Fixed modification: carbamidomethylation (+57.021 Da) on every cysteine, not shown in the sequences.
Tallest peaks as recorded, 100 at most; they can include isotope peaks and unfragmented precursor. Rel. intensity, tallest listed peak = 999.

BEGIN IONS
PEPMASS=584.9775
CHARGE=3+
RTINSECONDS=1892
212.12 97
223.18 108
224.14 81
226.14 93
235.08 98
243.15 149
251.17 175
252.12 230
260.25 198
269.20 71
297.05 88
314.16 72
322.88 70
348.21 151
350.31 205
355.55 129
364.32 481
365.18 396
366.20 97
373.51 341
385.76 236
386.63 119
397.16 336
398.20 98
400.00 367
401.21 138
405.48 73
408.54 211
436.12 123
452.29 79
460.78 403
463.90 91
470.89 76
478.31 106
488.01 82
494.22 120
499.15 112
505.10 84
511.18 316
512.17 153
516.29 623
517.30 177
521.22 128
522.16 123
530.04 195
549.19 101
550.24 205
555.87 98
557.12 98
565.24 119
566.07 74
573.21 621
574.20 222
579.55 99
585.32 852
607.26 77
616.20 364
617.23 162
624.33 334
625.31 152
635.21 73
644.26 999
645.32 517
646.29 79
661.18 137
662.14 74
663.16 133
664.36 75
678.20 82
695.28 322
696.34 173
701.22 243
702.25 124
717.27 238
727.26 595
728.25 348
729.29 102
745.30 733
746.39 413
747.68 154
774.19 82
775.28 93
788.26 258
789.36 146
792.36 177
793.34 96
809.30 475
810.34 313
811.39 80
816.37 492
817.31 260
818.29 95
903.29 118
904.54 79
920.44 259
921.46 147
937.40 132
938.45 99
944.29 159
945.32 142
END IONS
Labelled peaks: 644.26 -> b6, 745.30 -> b7, 516.29 -> b4, 573.21 -> b5, 727.26 -> b7-H2O, 645.32 -> b6 M+1, 816.37 -> b8, 809.30 -> y7, 746.39 -> b7 M+1, 728.25 -> b7-H2O M+1, 397.16 -> y3, 624.33 -> y5, 695.28 -> y6, 511.18 -> y4, 810.34 -> y7 M+1, 817.31 -> b8 M+1, 574.20 -> b5 M+1, 517.30 -> b4 M+1, 792.36 -> y7-NH3, 696.34 -> y6 M+1, 625.31 -> y5 M+1, 243.15 -> y2-NH3, 937.40 -> y8, 494.22 -> y4-NH3, 565.24 -> b11++, 499.15 -> b4-NH3, 938.45 -> y8 M+1, 398.20 -> y3 M+1, 793.34 -> y7-NH3 M+1, 607.26 -> y5-NH3, 322.88 -> b6++
Candidate sequences:
  RMIDGATAQNALNHIK (prob. 0.99)
Error: +0.3 ppm; Cleavages seen: 10 of 15; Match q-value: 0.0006; Source protein: Dihydrolipoyllysine-residue acetyltransferase component of pyruvate dehydrogenase complex (pdhC, P21883); Protein's organism: Bacillus subtilis; Measured neutral mass: 1751.911 Da; Termini: one end was not made by the enzyme

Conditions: Source species: Bacillus subtilis subsp. subtilis NCIB 3610 = ATCC 6051 = DSM 10. Sample details: strain: NCIB 3610; material: pellicle biofilm cells; time: 28 h. Protease: trypsin. Tandem mass spectra were obtained by HCD. Fragment tolerance: 0.5 m/z.